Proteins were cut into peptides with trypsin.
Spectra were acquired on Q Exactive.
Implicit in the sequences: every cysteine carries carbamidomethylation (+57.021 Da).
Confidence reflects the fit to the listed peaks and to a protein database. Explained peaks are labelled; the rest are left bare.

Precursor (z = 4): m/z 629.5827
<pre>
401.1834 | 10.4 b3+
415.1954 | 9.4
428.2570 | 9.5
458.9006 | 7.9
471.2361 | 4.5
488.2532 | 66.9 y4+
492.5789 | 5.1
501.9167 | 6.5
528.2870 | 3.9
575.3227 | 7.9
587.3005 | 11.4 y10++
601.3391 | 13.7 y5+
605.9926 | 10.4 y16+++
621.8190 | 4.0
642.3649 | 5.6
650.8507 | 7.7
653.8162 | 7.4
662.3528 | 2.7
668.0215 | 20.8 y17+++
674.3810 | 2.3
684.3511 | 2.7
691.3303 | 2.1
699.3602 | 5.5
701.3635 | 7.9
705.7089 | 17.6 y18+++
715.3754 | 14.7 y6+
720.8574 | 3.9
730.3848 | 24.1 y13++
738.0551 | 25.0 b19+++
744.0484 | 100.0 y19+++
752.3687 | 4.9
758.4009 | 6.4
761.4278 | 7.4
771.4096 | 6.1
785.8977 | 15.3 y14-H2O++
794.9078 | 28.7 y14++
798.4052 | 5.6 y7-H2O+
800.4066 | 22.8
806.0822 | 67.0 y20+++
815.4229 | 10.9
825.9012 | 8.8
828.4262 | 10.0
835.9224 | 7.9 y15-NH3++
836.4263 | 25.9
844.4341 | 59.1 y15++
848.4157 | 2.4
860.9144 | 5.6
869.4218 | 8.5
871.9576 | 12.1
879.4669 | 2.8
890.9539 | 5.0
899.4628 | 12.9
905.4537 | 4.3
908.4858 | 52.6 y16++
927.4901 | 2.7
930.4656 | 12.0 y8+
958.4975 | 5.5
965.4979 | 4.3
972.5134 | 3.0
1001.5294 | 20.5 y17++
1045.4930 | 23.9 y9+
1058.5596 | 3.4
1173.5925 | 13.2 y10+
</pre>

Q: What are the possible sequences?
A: VWDLWKVEGTKKDNTNLPSER
Confidence: almost certain

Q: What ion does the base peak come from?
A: For m/z 744.0484, the assignment is y19+++: the last 19 residues (DLWKVEGTKKDNTNLPSER), charge 3+.

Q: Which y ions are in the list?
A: y4, y5, y6, y8, y9, y10, y13, y14, y15, y16, y17, y18, y19 and y20.

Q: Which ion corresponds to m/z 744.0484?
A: The peak at m/z 744.0484 is the ion y19+++, which here means the last 19 residues (DLWKVEGTKKDNTNLPSER), charge 3+.